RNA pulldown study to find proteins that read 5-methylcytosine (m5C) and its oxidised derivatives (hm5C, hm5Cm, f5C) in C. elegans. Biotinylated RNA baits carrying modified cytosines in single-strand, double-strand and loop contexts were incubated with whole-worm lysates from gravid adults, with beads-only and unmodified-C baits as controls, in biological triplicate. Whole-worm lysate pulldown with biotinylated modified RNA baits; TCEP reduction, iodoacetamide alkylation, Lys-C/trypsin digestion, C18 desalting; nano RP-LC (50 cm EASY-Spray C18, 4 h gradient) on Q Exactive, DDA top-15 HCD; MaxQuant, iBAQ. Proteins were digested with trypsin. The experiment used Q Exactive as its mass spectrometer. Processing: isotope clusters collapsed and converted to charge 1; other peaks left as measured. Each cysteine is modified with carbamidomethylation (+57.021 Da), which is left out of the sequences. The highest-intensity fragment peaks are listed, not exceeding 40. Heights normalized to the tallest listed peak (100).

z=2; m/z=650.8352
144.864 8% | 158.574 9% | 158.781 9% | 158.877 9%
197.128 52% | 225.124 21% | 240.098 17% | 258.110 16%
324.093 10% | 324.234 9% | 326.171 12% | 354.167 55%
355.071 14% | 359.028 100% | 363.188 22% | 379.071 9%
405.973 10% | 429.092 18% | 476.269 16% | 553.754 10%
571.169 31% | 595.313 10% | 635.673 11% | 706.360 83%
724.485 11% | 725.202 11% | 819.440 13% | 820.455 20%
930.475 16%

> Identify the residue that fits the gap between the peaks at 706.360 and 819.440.
That is a gap of 113.080, so it matches leucine or isoleucine (L/I) (residue mass 113.084).

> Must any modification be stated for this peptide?
Yes. Modification entry: cyclisation to pyroglutamate on the N-terminus.

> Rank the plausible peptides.
(pyro)-QLEQLTELSEK
How sure: 99%

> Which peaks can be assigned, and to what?
197.128: a2, 225.124: b2, 240.098: int(EQ-H2O), 258.110: int(EQ), 326.171: a3, 354.167: b3, 363.188: y3, 476.269: y4, 595.313: b5, 706.360: y6, 819.440: y7, 930.475: y8-NH3

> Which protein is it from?
Laminin-like protein epi-1 (epi-1, Q21313), residues 2552 to 2562 (other genes whose proteins hold it: 1).

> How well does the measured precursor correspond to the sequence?
By calculation the m/z is 650.8352, which means an error of 0.0 ppm.

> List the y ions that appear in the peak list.
y3, y4, y6 and y7.